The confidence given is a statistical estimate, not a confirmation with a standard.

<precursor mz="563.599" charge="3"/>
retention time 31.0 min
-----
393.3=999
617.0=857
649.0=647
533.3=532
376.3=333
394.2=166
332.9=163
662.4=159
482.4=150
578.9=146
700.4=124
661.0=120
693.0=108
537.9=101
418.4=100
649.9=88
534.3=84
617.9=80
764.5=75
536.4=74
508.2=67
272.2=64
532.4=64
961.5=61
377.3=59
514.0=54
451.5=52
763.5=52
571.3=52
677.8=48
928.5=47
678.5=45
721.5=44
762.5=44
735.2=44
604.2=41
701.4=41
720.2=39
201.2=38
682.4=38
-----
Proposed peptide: [+304.2054]-LDEM[+15.9949]TDRDW[+31.9898]R (0.90)
Calculated mass: 1687.7779 Da | Bond coverage: 6 of 9 | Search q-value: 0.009 | Order not shown by the fragments: M4-D6, W9-R10
Peaks accounted for:
393.3 → y2 +W[+31.9898]R
508.2 → y3 +D
332.9 → y4^2+ +R
578.9 → y8^2+
418.4 → b1 +[+304.2054]-L
533.3 → b2 +D
662.4 → b3 +E
649.0 → b8^2+
376.3 → y2-NH3
377.3 → y2-NH3 isotope
394.2 → y2 isotope
534.3 → b2 isotope

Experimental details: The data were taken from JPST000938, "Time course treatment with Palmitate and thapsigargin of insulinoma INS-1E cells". The sample comes from Rattus rattus. Recorded for this sample: material: INS-1E insulinoma cells; strain: INS-1E. The proteins were cleaved with trypsin. Spectra were acquired by CID fragmentation; the instrument was LTQ Orbitrap Velos. Fragment m/z values are accurate only to about 0.5.